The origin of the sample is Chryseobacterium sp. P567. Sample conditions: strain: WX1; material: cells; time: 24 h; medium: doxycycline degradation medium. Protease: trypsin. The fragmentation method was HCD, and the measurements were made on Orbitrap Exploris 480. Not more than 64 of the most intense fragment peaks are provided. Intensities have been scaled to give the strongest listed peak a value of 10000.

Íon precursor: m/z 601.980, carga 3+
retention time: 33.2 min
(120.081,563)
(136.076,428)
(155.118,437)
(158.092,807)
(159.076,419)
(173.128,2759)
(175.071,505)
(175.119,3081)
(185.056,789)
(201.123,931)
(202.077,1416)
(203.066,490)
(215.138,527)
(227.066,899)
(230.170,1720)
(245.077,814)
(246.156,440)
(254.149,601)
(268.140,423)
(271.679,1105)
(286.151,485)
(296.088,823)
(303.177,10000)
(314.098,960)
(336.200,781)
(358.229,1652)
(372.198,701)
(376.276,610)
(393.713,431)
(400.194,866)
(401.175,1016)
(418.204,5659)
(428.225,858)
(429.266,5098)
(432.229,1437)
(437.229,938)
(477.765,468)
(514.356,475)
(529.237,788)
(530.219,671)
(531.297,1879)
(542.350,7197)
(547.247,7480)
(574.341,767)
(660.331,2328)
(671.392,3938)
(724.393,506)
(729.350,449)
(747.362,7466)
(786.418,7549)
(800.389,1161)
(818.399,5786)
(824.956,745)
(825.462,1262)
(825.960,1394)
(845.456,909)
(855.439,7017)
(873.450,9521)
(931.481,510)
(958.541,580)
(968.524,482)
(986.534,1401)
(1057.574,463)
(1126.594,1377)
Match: [+229.1629]-QALEDSLASIEN[+0.9840]GAR [confident]
Mods: a TMT 6/10/11-plex tag on the N-terminus and deamidation on N12 | Monoisotopic mass: 1802.9213 Da | Bonds covered: 14 of 14
Explained peaks: y1-NH3 158.092, internal AS 159.076, internal SL-CO 173.128, internal DS-CO 175.071, y1 175.119, internal DS-H2O 185.056, internal SL 201.123, internal DS 203.066, internal ED-H2O 227.066, intact tag 230.170, internal ED 245.077, y2 246.156, y3-NH3 286.151, y3 303.177, b1 358.229, y4-H2O 400.194, y4-NH3 401.175, y4 418.204, b2 429.266, a3 514.356, y5-H2O 529.237, y5-NH3 530.219, b3 542.350, y5 547.247, y6 660.331, b4 671.392, y7-H2O 729.350, y7 747.362, b5 786.418, y8-H2O 800.389, y8 818.399, a6 845.456, b6-H2O 855.439, b6 873.450, y9 931.481, a7 958.541, b7-H2O 968.524, b7 986.534, b8 1057.574, b9-H2O 1126.594